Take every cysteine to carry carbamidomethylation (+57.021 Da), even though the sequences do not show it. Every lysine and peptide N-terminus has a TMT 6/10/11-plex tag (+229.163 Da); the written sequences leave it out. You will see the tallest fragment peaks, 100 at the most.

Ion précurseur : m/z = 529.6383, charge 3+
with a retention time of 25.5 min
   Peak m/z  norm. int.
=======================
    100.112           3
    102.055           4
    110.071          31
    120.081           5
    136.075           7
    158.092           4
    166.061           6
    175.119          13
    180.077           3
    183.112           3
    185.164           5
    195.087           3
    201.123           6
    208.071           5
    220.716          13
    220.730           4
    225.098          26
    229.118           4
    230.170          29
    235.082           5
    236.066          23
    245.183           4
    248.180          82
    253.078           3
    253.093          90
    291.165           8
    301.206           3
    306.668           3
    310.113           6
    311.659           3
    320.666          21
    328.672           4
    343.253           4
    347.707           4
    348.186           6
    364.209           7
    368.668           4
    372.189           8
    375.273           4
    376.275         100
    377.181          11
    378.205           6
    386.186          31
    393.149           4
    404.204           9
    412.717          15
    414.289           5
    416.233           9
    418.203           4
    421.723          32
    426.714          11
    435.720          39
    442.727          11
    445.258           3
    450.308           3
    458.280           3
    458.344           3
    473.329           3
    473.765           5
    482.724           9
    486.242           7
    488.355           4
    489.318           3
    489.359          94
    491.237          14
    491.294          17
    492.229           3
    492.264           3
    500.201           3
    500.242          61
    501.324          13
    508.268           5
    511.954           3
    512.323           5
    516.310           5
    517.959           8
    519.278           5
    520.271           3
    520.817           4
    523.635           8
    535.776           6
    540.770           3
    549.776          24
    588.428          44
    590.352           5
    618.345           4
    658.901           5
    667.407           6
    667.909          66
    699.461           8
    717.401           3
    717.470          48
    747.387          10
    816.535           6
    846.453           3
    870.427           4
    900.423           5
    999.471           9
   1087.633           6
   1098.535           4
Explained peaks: 376.28 y1 | 489.36 y2 | 245.18 y2^2 | 588.43 y3 | 717.47 y4 | 816.54 y5 | 320.67 b4^2 | 386.19 b5^2 | 870.43 b6 | 435.72 b6^2 | 999.47 b7 | 500.24 b7^2 | 1098.54 b8 | 549.78 b8^2 | 699.46 y4-H2O | 1087.63 y8-H2O | 311.66 b4-H2O^2 | 377.18 b5-H2O^2 | 426.71 b6-H2O^2 | 491.24 b7-H2O^2 | 540.77 b8-H2O^2 | 523.64 precursor-H2O^3 | 195.09 internal-HG | 201.12 internal-VE-CO | 229.12 internal-VE | 102.06 Imm-E | 110.07 Imm-H | 230.17 tag ion
Putative peptide: DHGTMVEVIK
Match probability: 0.99
Modifications: only the fixed ones; Formula: C64[13C]8H121N15[15N]2O20S; Precursor error: +1.7 ppm; Intensity explained: 48%; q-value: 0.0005; Precursor neutral mass: 1585.893 Da

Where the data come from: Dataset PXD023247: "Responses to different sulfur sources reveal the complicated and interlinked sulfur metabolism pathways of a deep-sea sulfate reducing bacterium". Source organism: Oceanidesulfovibrio marinus. Recorded for this sample: run type: fraction series; strain: CS1; material: cells. The digest was prepared with trypsin. The mass spectrometer used was Q Exactive Plus, with HCD as the fragmentation method.